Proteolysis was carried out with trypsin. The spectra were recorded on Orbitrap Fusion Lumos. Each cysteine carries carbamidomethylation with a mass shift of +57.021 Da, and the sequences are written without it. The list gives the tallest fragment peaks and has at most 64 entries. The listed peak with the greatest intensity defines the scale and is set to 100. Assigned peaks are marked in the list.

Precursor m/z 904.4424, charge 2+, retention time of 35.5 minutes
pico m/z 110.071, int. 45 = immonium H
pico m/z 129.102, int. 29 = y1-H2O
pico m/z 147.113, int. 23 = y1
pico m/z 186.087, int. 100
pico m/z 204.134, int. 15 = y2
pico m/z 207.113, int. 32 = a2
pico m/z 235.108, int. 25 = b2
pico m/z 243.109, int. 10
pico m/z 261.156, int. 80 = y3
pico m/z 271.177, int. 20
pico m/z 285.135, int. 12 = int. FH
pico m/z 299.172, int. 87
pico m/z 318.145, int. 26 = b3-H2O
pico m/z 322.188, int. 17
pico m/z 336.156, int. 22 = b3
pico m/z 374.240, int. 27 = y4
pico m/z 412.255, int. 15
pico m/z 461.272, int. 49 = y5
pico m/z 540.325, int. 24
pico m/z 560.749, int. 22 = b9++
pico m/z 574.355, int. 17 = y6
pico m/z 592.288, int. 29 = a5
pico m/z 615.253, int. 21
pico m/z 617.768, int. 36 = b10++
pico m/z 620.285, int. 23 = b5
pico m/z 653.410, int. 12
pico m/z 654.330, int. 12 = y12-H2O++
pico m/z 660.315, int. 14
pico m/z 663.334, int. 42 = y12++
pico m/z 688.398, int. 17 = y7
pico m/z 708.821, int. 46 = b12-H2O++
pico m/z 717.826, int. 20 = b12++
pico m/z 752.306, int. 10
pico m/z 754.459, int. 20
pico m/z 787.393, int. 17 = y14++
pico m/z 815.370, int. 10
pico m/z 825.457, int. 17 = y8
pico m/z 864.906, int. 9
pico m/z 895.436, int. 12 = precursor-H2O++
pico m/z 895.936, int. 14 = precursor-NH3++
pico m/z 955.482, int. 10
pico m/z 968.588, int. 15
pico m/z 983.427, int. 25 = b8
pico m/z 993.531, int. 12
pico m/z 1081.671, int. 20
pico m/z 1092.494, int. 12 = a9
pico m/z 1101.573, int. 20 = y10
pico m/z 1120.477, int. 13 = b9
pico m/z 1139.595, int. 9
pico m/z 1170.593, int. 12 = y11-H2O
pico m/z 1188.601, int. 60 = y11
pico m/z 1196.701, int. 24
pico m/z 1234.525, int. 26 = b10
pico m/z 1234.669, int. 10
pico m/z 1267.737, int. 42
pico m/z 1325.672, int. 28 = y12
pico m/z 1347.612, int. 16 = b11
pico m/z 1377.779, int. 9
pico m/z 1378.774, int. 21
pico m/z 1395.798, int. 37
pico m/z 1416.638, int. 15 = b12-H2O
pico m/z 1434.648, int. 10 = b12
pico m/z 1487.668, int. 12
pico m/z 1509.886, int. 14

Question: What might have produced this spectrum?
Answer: SFTFHSFEHNISIGGK
Match confidence: 0.99

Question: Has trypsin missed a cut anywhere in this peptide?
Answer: Zero missed sites.

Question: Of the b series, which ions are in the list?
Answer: b2, b3, b5, b8, b9, b10, b11 and b12.

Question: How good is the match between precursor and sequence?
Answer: Computed m/z 904.4417, giving +0.7 ppm error.